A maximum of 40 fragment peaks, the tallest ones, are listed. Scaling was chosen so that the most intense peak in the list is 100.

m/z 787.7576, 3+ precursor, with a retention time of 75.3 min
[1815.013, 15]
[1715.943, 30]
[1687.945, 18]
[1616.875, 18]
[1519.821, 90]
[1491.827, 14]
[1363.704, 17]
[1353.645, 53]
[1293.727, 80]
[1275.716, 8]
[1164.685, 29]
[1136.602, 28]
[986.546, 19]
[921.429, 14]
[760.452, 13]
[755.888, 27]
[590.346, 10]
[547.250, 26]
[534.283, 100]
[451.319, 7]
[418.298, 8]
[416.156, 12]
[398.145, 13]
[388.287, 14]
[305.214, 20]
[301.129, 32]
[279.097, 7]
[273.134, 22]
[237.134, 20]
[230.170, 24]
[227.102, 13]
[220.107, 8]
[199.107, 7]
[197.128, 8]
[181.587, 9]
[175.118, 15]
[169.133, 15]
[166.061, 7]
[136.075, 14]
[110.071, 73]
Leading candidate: [TMTpro]-GGDPTK[TMTpro]EPEPVVHYDI
Confidence: 90%
Modified residues: a TMTpro tag on the N-terminus and a TMTpro tag on K6; Chemical formula: C94[13C]14H167N21[15N]4O33; Calculated mass: 2360.2509 Da; Mass error: +0.0 ppm; Bonds covered: 7 of 15; Protein's organism: Mus musculus; Precursor neutral mass: 2360.251 Da
Ions assigned:
[1815.013, 15] b12
[1715.943, 30] b11
[1687.945, 18] a11
[1616.875, 18] b10
[1519.821, 90] b9
[1491.827, 14] a9
[1363.704, 17] n/a
[1353.645, 53] n/a
[1293.727, 80] b7
[1275.716, 8] b7-H2O
[1164.685, 29] b6
[1136.602, 28] n/a
[986.546, 19] int. PTK[TMTpro]EPE
[921.429, 14] n/a
[760.452, 13] int. PTK[TMTpro]E
[755.888, 27] n/a
[590.346, 10] n/a
[547.250, 26] y4
[534.283, 100] b3
[451.319, 7] n/a
[418.298, 8] n/a
[416.156, 12] int. HYD
[398.145, 13] n/a
[388.287, 14] n/a
[305.214, 20] intact tag
[301.129, 32] int. HY
[279.097, 7] int. YD
[273.134, 22] int. HY-CO
[237.134, 20] int. VH
[230.170, 24] n/a
[227.102, 13] int. EP
[220.107, 8] n/a
[199.107, 7] int. PT
[197.128, 8] int. PV
[181.587, 9] n/a
[175.118, 15] n/a
[169.133, 15] int. PV-CO
[166.061, 7] n/a
[136.075, 14] immonium Y
[110.071, 73] immonium H

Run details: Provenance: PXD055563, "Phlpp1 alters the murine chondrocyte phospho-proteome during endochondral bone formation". The analysed material came from Mus musculus. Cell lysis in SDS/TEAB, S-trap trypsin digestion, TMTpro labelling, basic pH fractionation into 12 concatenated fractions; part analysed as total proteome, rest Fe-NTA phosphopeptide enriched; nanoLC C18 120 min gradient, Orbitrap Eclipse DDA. Sample conditions: material: chondrocytes; extract: total protein (unenriched); fraction: 05. Protease: trypsin.